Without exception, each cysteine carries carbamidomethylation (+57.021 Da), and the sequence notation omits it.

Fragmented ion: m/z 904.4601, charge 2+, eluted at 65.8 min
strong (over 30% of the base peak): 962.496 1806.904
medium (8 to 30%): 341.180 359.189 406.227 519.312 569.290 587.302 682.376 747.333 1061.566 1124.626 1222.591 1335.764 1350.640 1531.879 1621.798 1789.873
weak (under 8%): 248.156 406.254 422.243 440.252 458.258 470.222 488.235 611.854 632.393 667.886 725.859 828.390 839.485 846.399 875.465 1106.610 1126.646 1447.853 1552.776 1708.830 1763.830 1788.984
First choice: VSATVECVSENLIGTTK
Probability correct: 50%
Close rivals: VSATVECVSENIIGTTK (prob. 50%)
These differ only by I and L, which have the same mass.
Observed mass: 1806.906 Da
Fragment annotation (best match): 962.496 y9 | 1350.640 y12 | 406.227 y4 | 341.180 b4-H2O | 587.302 b6 | 1061.566 y10 | 747.333 b7 | 569.290 b6-H2O | 359.189 b4 | 1621.798 y15 | 519.312 y5 | 458.258 b5 | 846.399 b8 | 440.252 b5-H2O | 632.393 y6 | 828.390 b8-H2O | 875.465 y8 | 1708.830 y16 | 248.156 y2

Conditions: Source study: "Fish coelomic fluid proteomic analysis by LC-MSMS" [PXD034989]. Enzymatic digestion was performed using trypsin. The instrument was timsTOF Pro.